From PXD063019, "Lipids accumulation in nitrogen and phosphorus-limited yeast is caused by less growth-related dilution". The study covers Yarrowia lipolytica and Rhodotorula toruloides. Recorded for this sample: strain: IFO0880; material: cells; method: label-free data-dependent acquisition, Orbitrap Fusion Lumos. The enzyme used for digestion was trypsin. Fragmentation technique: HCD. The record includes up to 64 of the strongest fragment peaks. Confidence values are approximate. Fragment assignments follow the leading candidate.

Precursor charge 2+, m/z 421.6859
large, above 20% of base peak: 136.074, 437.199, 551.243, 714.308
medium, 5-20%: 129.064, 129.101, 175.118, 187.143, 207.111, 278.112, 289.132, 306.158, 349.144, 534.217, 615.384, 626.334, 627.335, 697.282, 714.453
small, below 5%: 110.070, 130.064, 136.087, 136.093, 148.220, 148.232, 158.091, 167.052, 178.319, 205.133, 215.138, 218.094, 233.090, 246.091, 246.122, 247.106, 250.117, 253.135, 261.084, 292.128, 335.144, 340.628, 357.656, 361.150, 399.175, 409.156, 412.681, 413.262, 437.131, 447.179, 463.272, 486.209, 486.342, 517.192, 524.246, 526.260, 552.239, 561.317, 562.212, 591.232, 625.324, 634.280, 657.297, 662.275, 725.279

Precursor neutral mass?
Result 841.357 Da; calc: (m/z − 1.00728) × 2.

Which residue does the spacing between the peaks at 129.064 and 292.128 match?
Gap: 163.064 | Match: tyrosine (Y) | Residue mass: 163.063

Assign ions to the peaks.
175.118 -> y1 +R, 306.158 -> y2 +M, 437.199 -> y3 +M, 551.243 -> y4 +N, 714.308 -> y5 +Y, 357.656 -> y5++, 129.064 -> b2 +GA, 292.128 -> b3 +Y, 158.091 -> y1-NH3, 289.132 -> y2-NH3, 534.217 -> y4-NH3, 697.282 -> y5-NH3, 349.144 -> y5-NH3++, 412.681 -> prec-H2O++, 218.094 -> int. NM-CO, 246.091 -> int. NM, 250.117 -> int. YN-CO, 278.112 -> int. YN, 409.156 -> int. YNM, 136.074 -> Y immonium

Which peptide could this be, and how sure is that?
GAYNMMR
Estimated confidence: 99%